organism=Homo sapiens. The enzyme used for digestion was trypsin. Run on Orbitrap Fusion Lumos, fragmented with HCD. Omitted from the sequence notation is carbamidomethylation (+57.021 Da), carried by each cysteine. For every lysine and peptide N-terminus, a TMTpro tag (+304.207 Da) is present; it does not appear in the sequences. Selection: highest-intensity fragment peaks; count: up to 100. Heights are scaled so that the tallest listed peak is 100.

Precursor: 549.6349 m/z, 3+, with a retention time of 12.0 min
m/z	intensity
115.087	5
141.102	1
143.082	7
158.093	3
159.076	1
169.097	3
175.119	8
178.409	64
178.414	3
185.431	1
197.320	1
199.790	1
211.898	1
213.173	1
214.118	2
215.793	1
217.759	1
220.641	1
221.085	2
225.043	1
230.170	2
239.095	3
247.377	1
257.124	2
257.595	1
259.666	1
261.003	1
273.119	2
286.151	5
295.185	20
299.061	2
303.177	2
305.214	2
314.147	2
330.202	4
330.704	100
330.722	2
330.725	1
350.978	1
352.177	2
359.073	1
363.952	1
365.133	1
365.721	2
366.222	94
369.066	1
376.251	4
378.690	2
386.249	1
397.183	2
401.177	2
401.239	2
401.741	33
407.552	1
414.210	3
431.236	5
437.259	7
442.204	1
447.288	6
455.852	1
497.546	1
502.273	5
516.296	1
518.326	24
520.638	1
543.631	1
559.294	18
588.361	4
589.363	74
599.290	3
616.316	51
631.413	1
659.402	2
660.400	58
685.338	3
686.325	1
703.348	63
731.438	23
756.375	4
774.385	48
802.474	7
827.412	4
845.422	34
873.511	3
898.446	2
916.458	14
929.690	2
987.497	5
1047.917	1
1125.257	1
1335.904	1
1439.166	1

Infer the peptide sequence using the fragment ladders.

Precursor (3+) at m/z 549.6349: neutral mass 1645.883 Da.

Reading the y ions from the C-terminus, with water plus a proton (19.018) as the start:
y1 175.119: +156.101 = R
y2 303.177: +128.058 = Q
y3 431.236: +128.059 = Q
y4 502.273: +71.037 = A
y5 559.294: +57.021 = G
y6 616.316: +57.022 = G
y7 703.348: +87.032 = S
y8 774.385: +71.037 = A
y9 845.422: +71.037 = A
y10 916.458: +71.036 = A
y11 987.497: +71.039 = A
Step from the last y ion to MH+: 659.39 = a gap (residues unknown)

b ladder, starting at 1.007 for a proton, read from the N-terminus:
b1 376.251: +375.244 = A with the terminal +304.21
b2 447.288: +71.037 = A
b3 518.326: +71.038 = A
b4 589.363: +71.037 = A
b5 660.400: +71.037 = A
b6 731.438: +71.038 = A
b7 802.474: +71.036 = A
b8 873.511: +71.037 = A

The matched peptide reads AAAAAAAAASGGAQQR and has a calculated mass of 1645.882 Da.

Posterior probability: 99%
Assignments:
y1	175.119
y2	303.177
y3	431.236
y4	502.273
y5	559.294
y6	616.316
y7	703.348
y7^2	352.177
y8	774.385
y9	845.422
y10	916.458
y11	987.497
b1	376.251
b2	447.288
b3	518.326
b4	589.363
b5	660.400
b6	731.438
b7	802.474
b8	873.511
y1-NH3	158.093
y2-NH3	286.151
y3-NH3	414.210
y6-NH3	599.290
y7-H2O	685.338
y7-NH3	686.325
y8-H2O	756.375
y8-H2O^2	378.690
y9-H2O	827.412
y10-H2O	898.446
p-H2O^3	543.631
int AA-CO	115.087
int AA	143.082
int AS	159.076
int AAA	214.118
int QQ	257.124
int ASGG	273.119
int GGAQ	314.147
cleaved tag	305.214